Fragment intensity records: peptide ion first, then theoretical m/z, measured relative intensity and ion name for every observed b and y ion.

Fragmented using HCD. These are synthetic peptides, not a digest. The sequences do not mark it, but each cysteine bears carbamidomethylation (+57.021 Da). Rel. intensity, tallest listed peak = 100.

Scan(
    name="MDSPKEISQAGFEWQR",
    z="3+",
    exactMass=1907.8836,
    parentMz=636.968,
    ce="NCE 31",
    mzs=np.array([822.389, 893.426, 618.299, 489.257, 765.368, 247.075, 175.119, 801.381, 889.429, 888.413, 1108.517, 688.297, 788.399, 303.178, 831.915, 334.107, 1021.485, 383.188, 1016.472, 1221.601, 508.740, 544.258, 444.710, 1350.644, 739.873, 401.194, 1144.530, 559.254, 411.698]),
    intensities=np.array([100, 55, 43, 43, 31, 27, 17, 13, 11, 11, 9, 8, 8, 8, 7, 7, 7, 6, 6, 5, 5, 3, 2, 2, 2, 2, 2, 1, 1]),
    ann=["y6+", "y7+", "y4+", "y3+", "y5+", "b2+", "y1+", "b7+", "y15++", "b8+", "y9+", "b6+", "y13++", "y2+", "y14++", "b3+", "y8+", "y5++", "b9+", "y10+", "b9++", "b10++", "b8++", "y11+", "y12++", "b7++", "b11+", "b5+", "y6++"]
)

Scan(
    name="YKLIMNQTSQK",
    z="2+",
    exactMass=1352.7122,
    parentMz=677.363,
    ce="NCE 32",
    mzs=np.array([1062.561, 836.393, 949.477, 292.166, 405.250, 705.353, 595.832, 463.251, 362.203, 518.334, 147.113, 591.310, 275.171, 649.374, 1190.656, 1079.555, 992.523, 763.417, 891.476, 1207.614]),
    intensities=np.array([100, 77, 65, 62, 46, 34, 26, 18, 17, 10, 10, 9, 5, 3, 2, 2, 2, 1, 1, 1]),
    ann=["y9+", "y7+", "y8+", "b2+", "b3+", "y6+", "y10++", "y4+", "y3+", "b4+", "y1+", "y5+", "y2+", "b5+", "y10+", "b9+", "b8+", "b6+", "b7+", "b10+"]
)

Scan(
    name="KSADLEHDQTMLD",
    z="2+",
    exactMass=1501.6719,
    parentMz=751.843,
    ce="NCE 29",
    mzs=np.array([563.262, 628.782, 512.738, 685.324, 247.129, 896.411, 1024.469, 781.384, 402.198, 1125.517, 644.325, 1256.558, 859.361, 378.169, 448.709, 515.282, 216.134, 1374.584, 1101.488, 607.276, 988.404, 391.196, 479.217, 1287.552, 134.045, 287.171]),
    intensities=np.array([100, 67, 34, 32, 29, 15, 12, 12, 12, 11, 10, 10, 7, 6, 6, 5, 5, 4, 4, 3, 2, 2, 2, 2, 2, 2]),
    ann=["b10++", "b11++", "b9++", "b12++", "y2+", "b8+", "b9+", "b7+", "b4+", "b10+", "b6+", "b11+", "y7+", "y3+", "b8++", "b5+", "b2+", "y12+", "y9+", "y5+", "y8+", "b7++", "y4+", "y11+", "y1+", "b3+"]
)

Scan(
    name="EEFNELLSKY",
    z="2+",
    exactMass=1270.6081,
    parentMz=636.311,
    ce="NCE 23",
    mzs=np.array([397.208, 510.292, 182.081, 1013.530, 310.176, 623.376, 259.092, 866.462, 507.269, 752.419, 875.415, 545.774, 762.330, 962.447, 649.246, 1090.542, 406.161, 520.204, 571.790, 433.735, 1142.573]),
    intensities=np.array([100, 67, 49, 44, 42, 42, 37, 27, 22, 20, 13, 12, 11, 9, 9, 5, 5, 4, 3, 2, 1]),
    ann=["y3+", "y4+", "y1+", "y8+", "y2+", "y5+", "b2+", "y7+", "y8++", "y6+", "b7+", "b9++", "b6+", "b8+", "b5+", "b9+", "b3+", "b4+", "y9++", "y7++", "y9+"]
)

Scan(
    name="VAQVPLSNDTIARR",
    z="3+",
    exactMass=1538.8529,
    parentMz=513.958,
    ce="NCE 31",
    mzs=np.array([571.817, 621.352, 685.381, 299.171, 720.900, 171.113, 175.119, 466.749, 616.389, 523.291, 398.240, 308.698, 1142.628, 932.491, 731.416, 423.233]),
    intensities=np.array([100, 25, 22, 19, 17, 7, 3, 3, 3, 3, 2, 2, 1, 1, 1, 1]),
    ann=["y10++", "y11++", "y12++", "b3+", "y13++", "b2+", "y1+", "y8++", "y5+", "y9++", "b4+", "y5++", "y10+", "y8+", "y6+", "y7++"]
)

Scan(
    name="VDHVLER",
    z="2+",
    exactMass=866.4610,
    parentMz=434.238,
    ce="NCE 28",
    mzs=np.array([327.190, 384.704, 516.314, 417.246, 352.162, 175.119, 653.373, 768.400, 451.230, 215.103, 304.162, 226.119]),
    intensities=np.array([100, 52, 35, 30, 21, 16, 14, 9, 6, 6, 4, 2]),
    ann=["y5++", "y6++", "y4+", "y3+", "b3+", "y1+", "y5+", "y6+", "b4+", "b2+", "y2+", "b4++"]
)

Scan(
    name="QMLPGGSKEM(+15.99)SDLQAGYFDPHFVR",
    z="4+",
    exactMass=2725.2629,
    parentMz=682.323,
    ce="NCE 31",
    mzs=np.array([655.367, 328.187, 260.106, 373.190, 1137.548, 175.119, 770.394, 917.463, 1208.585, 421.256, 279.661, 558.315, 569.277, 1080.526, 604.796, 459.235, 799.413, 785.367, 540.767, 274.187, 928.456, 584.286, 795.369, 668.825, 385.701]),
    intensities=np.array([100, 62, 36, 27, 21, 21, 20, 20, 16, 16, 12, 12, 12, 10, 10, 8, 7, 6, 6, 5, 5, 5, 4, 4, 4]),
    ann=["y5+", "y5++", "b2+", "b3+", "y9+", "y1+", "y6+", "y7+", "y10+", "y3+", "y4++", "y4+", "y9++", "y8+", "y10++", "y7++", "b8+", "y21+++", "y8++", "y2+", "b9+", "b6+", "b15++", "y11++", "y6++"]
)

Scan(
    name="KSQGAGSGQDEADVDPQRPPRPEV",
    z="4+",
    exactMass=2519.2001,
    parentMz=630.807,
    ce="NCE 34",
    mzs=np.array([538.304, 738.384, 702.865, 645.352, 860.418, 802.905, 595.817, 694.388, 472.251, 916.412, 616.305, 801.385, 673.326, 529.273, 344.193, 458.710, 337.167, 401.214, 1045.454, 489.778, 118.086, 216.134, 952.958, 597.336, 523.231, 425.748, 308.656, 359.205]),
    intensities=np.array([100, 41, 33, 24, 18, 15, 12, 9, 7, 7, 7, 6, 6, 4, 4, 3, 2, 2, 1, 1, 1, 1, 1, 1, 1, 1, 1, 1]),
    ann=["y9++", "y13++", "y12++", "y11++", "y15++", "y14++", "y10++", "y6+", "b5+", "b10+", "b7+", "b9+", "b8+", "b6+", "b3+", "b10++", "b8++", "b4+", "b11+", "y8++", "y1+", "b2+", "y17++", "y5+", "b11++", "y7++", "b7++", "y9+++"]
)

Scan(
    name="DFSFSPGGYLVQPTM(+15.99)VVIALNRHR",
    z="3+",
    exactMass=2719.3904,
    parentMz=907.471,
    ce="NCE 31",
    mzs=np.array([1069.089, 1112.605, 775.933, 825.467, 263.103, 882.009, 350.135, 1020.562, 711.904, 175.119, 992.051, 963.541, 584.235, 1186.139, 497.203, 1229.655, 312.178, 383.725]),
    intensities=np.array([100, 31, 26, 25, 24, 22, 21, 18, 17, 13, 11, 8, 8, 6, 4, 4, 3, 2]),
    ann=["y19++", "y20++", "y13++", "y14++", "b2+", "y15++", "b3+", "y18++", "y12++", "y1+", "y17++", "y16++", "b5+", "y21++", "b4+", "y22++", "y2+", "y6++"]
)

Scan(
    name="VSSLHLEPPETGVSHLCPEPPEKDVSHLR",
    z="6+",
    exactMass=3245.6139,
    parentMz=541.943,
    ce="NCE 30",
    mzs=np.array([589.320, 667.339, 540.793, 393.216, 726.389, 720.029, 766.409, 611.362, 1080.580, 512.294, 702.367, 1177.632, 782.383, 854.484, 686.346, 187.108, 524.283, 795.394, 763.043, 175.119, 427.746, 983.527, 838.925, 605.305, 950.970, 432.235, 637.367, 634.316, 288.203, 383.708, 863.462, 907.454, 908.453, 492.267, 1403.728, 468.581, 425.262, 624.317, 306.185, 363.698, 827.745, 922.454, 1029.015, 256.651, 213.135]),
    intensities=np.array([100, 32, 25, 15, 15, 14, 12, 12, 11, 10, 9, 9, 9, 9, 8, 7, 7, 6, 6, 5, 5, 5, 4, 4, 4, 4, 3, 3, 3, 3, 3, 3, 2, 2, 2, 2, 2, 2, 1, 1, 1, 1, 1, 1, 1]),
    ann=["y10++", "y17+++", "y9++", "y10+++", "y6+", "y19+++", "b7+", "y5+", "y9+", "y4+", "y12++", "y10+", "y13++", "y7+", "y18+++", "b2+", "b5+", "y21+++", "y20+++", "y1+", "y7++", "y8+", "y14++", "y15+++", "y16++", "b8++", "b6+", "y16+++", "y2+", "b7++", "b8+", "y15++", "y24+++", "y8++", "y12+", "y12+++", "y3+", "b12++", "y5++", "y6++", "y22+++", "b17++", "y18++", "y4++", "y3++"]
)

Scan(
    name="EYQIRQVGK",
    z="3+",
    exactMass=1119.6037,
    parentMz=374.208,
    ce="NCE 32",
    mzs=np.array([204.134, 350.727, 294.185, 147.113, 414.756, 587.362, 303.203, 700.446, 496.288, 431.261, 828.505]),
    intensities=np.array([100, 83, 77, 75, 31, 20, 18, 14, 8, 5, 2]),
    ann=["y2+", "y6++", "y5++", "y1+", "y7++", "y5+", "y3+", "y6+", "y8++", "y4+", "y7+"]
)

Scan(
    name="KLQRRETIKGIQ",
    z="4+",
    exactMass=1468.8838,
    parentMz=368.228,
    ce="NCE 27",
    mzs=np.array([447.937, 147.076, 513.314, 605.873, 441.945, 577.362, 404.251, 410.242, 445.277, 456.772, 271.168, 260.160]),
    intensities=np.array([100, 69, 35, 30, 29, 21, 14, 14, 5, 4, 3, 3]),
    ann=["y11+++", "y1+", "b8++", "b10++", "b11+++", "b9++", "b10+++", "y10+++", "y4+", "b7++", "b6+++", "y2+"]
)

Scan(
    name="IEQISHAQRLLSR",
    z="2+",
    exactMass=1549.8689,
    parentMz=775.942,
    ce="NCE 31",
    mzs=np.array([654.878, 175.119, 371.193, 243.134, 588.828, 490.791, 719.400, 262.151, 488.319, 1376.765, 375.235, 534.307, 590.849, 532.286, 645.370, 779.405, 1067.607, 688.886, 708.367, 980.575, 1063.564, 484.277, 843.516, 644.420, 772.479, 1289.732, 1308.750, 907.463, 571.309]),
    intensities=np.array([100, 56, 50, 19, 19, 15, 15, 13, 12, 11, 11, 10, 10, 9, 9, 7, 7, 6, 6, 6, 6, 5, 5, 4, 4, 4, 3, 3, 3]),
    ann=["y11++", "y1+", "b3+", "b2+", "b10++", "y8++", "y12++", "y2+", "y4+", "b12+", "y3+", "y9++", "y10++", "b9++", "b11++", "b7+", "y9+", "b12++", "b6+", "y8+", "b9+", "b4+", "y7+", "y5+", "y6+", "b11+", "y11+", "b8+", "b5+"]
)